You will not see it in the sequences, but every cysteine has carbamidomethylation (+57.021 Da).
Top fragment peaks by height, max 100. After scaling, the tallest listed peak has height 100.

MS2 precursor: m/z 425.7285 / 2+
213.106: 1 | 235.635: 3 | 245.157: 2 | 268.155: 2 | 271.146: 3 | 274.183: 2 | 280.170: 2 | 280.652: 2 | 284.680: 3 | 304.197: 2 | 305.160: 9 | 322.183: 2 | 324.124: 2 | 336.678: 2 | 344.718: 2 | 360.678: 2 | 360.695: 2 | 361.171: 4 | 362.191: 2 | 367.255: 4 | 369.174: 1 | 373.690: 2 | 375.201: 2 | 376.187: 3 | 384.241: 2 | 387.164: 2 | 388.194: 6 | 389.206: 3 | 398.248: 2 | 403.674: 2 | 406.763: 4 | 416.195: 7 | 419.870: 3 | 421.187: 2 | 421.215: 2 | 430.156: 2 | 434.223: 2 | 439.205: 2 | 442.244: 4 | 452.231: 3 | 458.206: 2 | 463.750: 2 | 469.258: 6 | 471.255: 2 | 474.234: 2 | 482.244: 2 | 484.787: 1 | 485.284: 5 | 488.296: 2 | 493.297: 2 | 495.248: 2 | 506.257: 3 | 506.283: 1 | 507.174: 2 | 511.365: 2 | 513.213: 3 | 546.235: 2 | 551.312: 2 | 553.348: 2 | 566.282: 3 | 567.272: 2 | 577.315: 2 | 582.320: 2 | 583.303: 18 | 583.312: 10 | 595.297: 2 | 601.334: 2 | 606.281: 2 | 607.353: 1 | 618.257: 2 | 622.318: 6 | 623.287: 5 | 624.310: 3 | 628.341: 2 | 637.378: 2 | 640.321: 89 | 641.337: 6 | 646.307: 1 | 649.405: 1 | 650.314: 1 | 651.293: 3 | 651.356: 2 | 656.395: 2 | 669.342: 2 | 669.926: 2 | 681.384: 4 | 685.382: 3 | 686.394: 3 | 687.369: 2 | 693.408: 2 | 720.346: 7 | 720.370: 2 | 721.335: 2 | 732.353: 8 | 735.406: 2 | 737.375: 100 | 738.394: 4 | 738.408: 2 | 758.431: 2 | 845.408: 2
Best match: IPGNFFR
Probability correct: 90%
Mods: none
Elemental formula: C41H59N11O9
Theoretical neutral mass: 849.4497 Da
Intensity explained: 53%
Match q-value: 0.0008
From protein: Polyribonucleotide nucleotidyltransferase (pnp, A0A3M7TIS5)
Neutral mass: 849.442 Da
Order not fixed by the main ion series: F5-R7
Fragment assignments: 305.16 [y2-NH3] | 360.68 [y6-NH3 2+] | 416.20 [int. PGNF] | 452.23 [y3-NH3] | 469.26 [y3] | 583.30 [y4] | 623.29 [y5-NH3] | 640.32 [y5] | 720.35 [y6-NH3] | 737.38 [y6]

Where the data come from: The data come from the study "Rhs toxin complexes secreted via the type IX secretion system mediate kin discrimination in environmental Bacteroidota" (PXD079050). The biological material was derived from Chryseobacterium nematophagum. The sample: material: culture supernatant (secreted proteins); time: overnight culture; extract: TCA precipitation. The digestion used trypsin. Source instrument: timsTOF HT.